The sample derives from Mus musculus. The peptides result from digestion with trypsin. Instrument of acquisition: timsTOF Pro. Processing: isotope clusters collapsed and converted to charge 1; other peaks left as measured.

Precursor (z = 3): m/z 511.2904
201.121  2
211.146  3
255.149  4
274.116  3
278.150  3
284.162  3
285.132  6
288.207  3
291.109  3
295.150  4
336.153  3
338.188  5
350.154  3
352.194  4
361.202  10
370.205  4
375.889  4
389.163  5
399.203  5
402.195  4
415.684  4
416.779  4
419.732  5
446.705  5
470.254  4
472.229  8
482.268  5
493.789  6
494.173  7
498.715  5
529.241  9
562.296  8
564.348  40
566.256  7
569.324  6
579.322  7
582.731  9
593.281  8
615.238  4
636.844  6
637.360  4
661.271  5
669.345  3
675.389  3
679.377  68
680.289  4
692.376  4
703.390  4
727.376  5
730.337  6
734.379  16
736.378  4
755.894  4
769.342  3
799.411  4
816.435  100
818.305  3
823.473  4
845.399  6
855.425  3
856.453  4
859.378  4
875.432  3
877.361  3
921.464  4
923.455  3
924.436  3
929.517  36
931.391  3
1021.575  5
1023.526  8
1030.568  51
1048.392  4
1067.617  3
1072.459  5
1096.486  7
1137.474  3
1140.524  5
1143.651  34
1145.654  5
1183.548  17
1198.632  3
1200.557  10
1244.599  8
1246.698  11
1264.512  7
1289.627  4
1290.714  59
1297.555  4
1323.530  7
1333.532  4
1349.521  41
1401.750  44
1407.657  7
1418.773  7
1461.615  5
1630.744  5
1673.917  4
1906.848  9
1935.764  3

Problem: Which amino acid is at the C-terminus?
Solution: The residue is arginine (R).

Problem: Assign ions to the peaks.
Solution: 288.207 -> y2, 529.241 -> internal LHDY, 564.348 -> y4, 637.360 -> y10-NH3++, 679.377 -> y5, 799.411 -> y6-NH3, 816.435 -> y6, 929.517 -> y7, 1030.568 -> y8, 1143.651 -> y9, 1290.714 -> y10, 1401.750 -> y11-NH3, 1418.773 -> y11

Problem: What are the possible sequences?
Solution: LQFLTLHDYLLR - 99%

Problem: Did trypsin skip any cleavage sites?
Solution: No missed sites.